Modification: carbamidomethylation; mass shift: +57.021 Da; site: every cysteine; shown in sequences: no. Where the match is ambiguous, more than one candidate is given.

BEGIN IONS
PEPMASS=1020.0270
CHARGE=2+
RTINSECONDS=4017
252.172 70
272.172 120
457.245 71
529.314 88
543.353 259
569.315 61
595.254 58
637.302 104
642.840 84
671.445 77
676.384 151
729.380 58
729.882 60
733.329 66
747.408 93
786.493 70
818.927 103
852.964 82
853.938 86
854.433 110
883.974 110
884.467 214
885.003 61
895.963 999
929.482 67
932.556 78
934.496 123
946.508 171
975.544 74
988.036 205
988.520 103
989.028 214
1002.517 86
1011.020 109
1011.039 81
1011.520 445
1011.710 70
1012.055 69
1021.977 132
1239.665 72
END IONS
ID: FTPGSFTNQIQAAFKEPR
P(correct): 90%
Mods: none; Formula: C93H139N25O27; Calculated monoisotopic mass: 2038.0272 Da; Mass error: +6.0 ppm; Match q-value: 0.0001; Order not shown by the fragments: F1-T2, P3-G4, S5-F6, T7-I10, Q11-A12, K15-E16, P17-R18
Ions assigned:
ion	m/z
y2 +PR	272.172
y4 +KE	529.314
y5 +F	676.384
y6 +A	747.408
y8 +QA	946.508
y14 2+	818.927
y16 2+ +PG	895.963
b6	637.302
y8-NH3	929.482
y11-NH3 2+	642.840
precursor-H2O 2+	1011.020
precursor-NH3 2+	1011.520
int(TNQI)	457.245

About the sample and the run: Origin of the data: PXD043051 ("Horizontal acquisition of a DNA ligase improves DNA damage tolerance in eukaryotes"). The specimen is from Adineta vaga. The sample: material: whole animal soluble protein extract. Proteins were cut into peptides with trypsin. Analysis was carried out on timsTOF Pro.